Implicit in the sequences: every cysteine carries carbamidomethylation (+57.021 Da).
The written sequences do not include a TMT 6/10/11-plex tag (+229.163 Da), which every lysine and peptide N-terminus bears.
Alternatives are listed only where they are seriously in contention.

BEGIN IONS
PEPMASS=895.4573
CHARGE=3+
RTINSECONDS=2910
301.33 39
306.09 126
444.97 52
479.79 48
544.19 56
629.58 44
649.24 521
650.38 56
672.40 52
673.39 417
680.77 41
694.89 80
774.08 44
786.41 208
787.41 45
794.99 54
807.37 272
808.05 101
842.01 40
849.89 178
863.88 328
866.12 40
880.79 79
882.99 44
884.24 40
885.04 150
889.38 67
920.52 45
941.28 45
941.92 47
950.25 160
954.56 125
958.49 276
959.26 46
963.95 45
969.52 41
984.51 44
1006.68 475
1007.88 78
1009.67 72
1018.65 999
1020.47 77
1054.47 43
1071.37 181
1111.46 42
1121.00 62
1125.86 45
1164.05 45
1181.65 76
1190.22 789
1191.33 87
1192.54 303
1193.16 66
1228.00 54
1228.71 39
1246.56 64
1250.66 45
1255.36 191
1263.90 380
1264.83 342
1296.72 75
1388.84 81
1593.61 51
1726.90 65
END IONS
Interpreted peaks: none made
Sequence: unidentified
Neutral mass: 2683.350 Da

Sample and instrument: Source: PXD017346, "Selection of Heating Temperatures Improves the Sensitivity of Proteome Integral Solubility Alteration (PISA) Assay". Sampled organism(s): Homo sapiens. The study evaluates how the choice of heating temperatures affects the sensitivity of the proteome integral solubility alteration (PISA) thermal shift assay. Human cell line lysate was treated with a ligand (here 10 mM NAD) or control, heated at selected temperatures (52 and 54 °C), and the soluble fractions were compared by TMT-based quantitative proteomics. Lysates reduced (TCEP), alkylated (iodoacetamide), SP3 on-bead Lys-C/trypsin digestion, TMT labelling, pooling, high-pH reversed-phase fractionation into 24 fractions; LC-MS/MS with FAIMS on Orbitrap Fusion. The sample: material: cell line lysate. Protease for the digest: trypsin. Spectra were recorded on Orbitrap Fusion using CID fragmentation. MS2 resolution: low (0.5 m/z tolerance).